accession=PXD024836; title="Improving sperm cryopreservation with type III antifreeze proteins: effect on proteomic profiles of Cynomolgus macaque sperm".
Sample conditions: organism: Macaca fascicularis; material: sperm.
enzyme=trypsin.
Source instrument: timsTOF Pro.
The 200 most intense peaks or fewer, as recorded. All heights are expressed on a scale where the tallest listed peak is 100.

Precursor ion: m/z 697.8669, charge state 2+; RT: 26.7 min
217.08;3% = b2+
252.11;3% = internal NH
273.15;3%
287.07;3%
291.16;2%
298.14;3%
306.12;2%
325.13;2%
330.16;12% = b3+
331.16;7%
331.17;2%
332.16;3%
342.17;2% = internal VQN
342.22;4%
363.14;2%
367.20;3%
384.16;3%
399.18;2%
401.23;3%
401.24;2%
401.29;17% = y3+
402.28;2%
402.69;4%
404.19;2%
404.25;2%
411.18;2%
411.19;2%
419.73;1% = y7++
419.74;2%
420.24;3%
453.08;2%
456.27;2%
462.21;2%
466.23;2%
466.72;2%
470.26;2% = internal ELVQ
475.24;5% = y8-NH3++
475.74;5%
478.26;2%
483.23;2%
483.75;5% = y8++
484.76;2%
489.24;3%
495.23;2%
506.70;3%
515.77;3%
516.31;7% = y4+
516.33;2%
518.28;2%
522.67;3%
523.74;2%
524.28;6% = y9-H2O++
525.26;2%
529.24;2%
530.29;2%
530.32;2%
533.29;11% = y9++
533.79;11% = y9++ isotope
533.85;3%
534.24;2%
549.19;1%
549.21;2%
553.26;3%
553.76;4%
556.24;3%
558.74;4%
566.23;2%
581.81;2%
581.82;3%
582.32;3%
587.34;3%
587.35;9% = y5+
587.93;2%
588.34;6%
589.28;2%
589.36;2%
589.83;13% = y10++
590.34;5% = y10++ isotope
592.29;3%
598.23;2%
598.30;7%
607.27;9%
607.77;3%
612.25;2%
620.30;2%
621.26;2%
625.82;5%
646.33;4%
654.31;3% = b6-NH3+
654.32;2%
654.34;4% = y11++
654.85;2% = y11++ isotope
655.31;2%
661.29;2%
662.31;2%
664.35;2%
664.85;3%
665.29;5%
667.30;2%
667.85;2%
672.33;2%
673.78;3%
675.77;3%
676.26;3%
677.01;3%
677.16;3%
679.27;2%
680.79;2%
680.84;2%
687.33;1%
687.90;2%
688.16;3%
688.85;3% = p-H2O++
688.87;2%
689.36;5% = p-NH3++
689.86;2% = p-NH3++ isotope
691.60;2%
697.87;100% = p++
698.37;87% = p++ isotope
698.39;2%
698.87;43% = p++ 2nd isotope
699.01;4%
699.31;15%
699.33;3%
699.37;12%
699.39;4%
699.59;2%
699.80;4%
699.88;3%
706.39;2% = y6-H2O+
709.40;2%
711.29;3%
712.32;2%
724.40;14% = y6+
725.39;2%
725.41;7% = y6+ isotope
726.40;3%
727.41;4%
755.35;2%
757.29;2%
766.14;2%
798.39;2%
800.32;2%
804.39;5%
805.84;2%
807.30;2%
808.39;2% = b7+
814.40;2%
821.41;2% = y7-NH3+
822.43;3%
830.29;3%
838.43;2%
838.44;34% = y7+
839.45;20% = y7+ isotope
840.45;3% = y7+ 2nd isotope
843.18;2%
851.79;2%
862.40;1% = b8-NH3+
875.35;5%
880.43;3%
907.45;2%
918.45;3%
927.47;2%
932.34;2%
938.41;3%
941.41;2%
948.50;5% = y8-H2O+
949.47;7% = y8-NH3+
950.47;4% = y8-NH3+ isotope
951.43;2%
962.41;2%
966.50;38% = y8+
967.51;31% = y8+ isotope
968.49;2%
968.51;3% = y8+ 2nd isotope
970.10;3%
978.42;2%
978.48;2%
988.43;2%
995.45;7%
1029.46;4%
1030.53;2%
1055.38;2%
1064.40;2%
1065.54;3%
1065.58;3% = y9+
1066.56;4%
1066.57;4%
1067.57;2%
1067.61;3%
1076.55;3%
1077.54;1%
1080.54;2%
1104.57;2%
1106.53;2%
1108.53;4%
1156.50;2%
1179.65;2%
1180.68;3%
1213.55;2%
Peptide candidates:
* SELVQNHADLLR: 99%
Modifications: none
Monoisotopic mass: 1393.7314 Da
Explained intensity: 55%
Bonds covered: 9 of 11
Residues whose order the peaks leave open: L10-R12